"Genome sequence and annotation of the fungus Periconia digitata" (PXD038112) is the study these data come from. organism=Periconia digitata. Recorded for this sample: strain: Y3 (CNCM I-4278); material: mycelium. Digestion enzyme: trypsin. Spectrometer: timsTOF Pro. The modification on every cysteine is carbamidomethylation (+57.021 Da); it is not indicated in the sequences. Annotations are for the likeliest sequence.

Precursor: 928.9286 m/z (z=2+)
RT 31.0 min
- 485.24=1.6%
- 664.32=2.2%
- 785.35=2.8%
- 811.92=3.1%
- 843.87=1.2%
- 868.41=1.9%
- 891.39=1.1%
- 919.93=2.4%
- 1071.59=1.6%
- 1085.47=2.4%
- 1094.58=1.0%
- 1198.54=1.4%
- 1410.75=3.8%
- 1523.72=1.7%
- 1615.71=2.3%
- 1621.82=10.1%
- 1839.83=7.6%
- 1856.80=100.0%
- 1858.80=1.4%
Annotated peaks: y_8 at 868.41, y_10 +GC at 1085.47, y_11 +L at 1198.54, y_15 at 1615.71, y_16(2+) +A at 843.87, b_5 at 485.24, precursor-18(2+) at 919.93
Call: AVAGWSSLGCYTDSVGAR (highly likely)
Mods: only the fixed ones
Mass error: -5.2 ppm
Backbone bonds with an ion: 6 of 17
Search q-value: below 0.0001
From protein: WSC domain-containing protein (PDIGIT_LOCUS10898, A0A9W4UP33)
Neutral mass: 1855.843 Da